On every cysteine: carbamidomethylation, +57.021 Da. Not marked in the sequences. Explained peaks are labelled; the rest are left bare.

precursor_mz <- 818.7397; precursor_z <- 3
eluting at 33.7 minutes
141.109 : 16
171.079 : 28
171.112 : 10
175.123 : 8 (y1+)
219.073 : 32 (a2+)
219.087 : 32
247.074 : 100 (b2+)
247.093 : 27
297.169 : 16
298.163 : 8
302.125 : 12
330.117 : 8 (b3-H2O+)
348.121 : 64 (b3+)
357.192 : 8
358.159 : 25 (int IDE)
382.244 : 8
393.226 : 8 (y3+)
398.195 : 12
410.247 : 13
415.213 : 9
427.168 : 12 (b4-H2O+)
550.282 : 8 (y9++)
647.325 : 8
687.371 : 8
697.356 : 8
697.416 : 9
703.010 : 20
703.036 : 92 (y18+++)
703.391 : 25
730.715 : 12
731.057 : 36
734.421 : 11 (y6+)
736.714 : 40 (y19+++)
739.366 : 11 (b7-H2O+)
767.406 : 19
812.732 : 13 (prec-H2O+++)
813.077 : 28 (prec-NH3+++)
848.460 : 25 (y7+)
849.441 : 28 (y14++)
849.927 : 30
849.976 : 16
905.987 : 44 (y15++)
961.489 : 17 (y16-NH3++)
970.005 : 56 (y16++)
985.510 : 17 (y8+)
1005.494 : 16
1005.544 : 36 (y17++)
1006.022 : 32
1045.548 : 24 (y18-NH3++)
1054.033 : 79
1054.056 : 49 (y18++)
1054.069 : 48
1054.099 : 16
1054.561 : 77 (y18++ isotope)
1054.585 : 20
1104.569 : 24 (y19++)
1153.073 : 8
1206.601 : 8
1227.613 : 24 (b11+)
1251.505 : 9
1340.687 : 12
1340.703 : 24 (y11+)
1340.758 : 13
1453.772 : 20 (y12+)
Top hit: DMTPAQIDEILQNHNEIVFAR
Probability correct: 99%
Molecular formula: C106H168N30O35S | Theoretical neutral mass: 2453.2009 Da | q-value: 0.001 | Observed mass: 2453.197 Da

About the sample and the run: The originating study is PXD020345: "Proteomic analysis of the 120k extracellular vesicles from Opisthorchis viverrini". The sample was prepared from Opisthorchis viverrini. The protease used was trypsin. The peptides were measured on TripleTOF 6600.